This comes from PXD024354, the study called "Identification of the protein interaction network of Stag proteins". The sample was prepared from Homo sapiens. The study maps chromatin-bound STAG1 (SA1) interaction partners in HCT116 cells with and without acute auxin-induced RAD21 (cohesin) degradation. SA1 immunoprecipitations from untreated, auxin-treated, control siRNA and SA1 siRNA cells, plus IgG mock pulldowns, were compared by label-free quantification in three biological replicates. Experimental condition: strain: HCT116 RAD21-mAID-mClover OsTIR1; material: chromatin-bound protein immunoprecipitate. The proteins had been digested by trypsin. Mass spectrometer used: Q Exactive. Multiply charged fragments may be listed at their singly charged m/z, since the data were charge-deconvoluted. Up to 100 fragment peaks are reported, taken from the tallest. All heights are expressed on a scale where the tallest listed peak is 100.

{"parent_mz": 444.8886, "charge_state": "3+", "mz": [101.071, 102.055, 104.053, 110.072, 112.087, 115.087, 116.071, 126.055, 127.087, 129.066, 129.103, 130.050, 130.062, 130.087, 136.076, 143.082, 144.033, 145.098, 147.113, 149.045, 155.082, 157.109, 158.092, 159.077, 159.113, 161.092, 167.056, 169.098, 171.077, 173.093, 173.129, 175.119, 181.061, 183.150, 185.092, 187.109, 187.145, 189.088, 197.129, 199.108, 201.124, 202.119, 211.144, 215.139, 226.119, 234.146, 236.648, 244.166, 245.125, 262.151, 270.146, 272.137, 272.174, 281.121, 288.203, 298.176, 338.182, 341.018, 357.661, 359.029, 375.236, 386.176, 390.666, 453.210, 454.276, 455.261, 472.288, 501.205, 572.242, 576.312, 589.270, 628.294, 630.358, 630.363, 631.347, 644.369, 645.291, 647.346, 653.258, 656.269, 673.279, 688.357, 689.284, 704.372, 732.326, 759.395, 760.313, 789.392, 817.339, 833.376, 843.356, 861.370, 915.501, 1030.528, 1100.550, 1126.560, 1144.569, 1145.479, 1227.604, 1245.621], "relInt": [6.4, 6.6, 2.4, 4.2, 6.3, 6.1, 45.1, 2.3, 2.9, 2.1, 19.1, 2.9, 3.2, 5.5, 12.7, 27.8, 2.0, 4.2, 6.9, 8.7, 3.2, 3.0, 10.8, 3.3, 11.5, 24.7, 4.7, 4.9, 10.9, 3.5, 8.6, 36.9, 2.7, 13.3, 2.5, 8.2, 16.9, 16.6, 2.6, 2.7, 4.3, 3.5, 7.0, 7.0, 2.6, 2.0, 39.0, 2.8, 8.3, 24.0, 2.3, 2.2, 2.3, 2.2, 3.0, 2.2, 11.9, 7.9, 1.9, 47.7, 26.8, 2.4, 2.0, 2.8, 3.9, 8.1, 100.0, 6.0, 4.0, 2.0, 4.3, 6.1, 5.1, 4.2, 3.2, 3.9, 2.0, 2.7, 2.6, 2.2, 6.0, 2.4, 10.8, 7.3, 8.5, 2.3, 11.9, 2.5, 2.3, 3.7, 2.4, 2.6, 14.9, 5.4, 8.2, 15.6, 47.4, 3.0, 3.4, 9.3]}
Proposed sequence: STNDRDATPLSR
Confidence: 99%
Calculated monoisotopic mass: 1331.6430 Da
Share of listed intensity explained: 55%
Protein match: Nucleosome-remodeling factor subunit BPTF (BPTF, Q12830)
Precursor neutral mass: 1331.644 Da
Identified fragments: 175.119 is y1; 262.151 is y2; 375.236 is y3; 472.288 is y4; 236.648 is y4^2; 644.369 is y6; 759.395 is y7; 915.501 is y8; 1030.528 is y9; 1144.569 is y10; 1245.621 is y11; 189.088 is b2; 689.284 is b6; 861.370 is b8; 157.109 is y1-H2O; 158.092 is y1-NH3; 245.125 is y2-NH3; 454.276 is y4-H2O; 455.261 is y4-NH3; 1126.560 is y10-H2O; 1227.604 is y11-H2O; 171.077 is b2-H2O; 843.356 is b8-H2O; 161.092 is a2; 833.376 is a8; 145.098 is int(AT-CO); 155.082 is int(AT-H2O); 173.093 is int(AT); 173.129 is int(LS-CO); 183.150 is int(PL-CO); 199.108 is int(TP); 201.124 is int(LS); 211.144 is int(PL); 270.146 is int(ATP); 272.137 is int(DR); 298.176 is int(PLS); 386.176 is int(NDR); 501.205 is int(NDRD); 112.087 is immonium R-NH3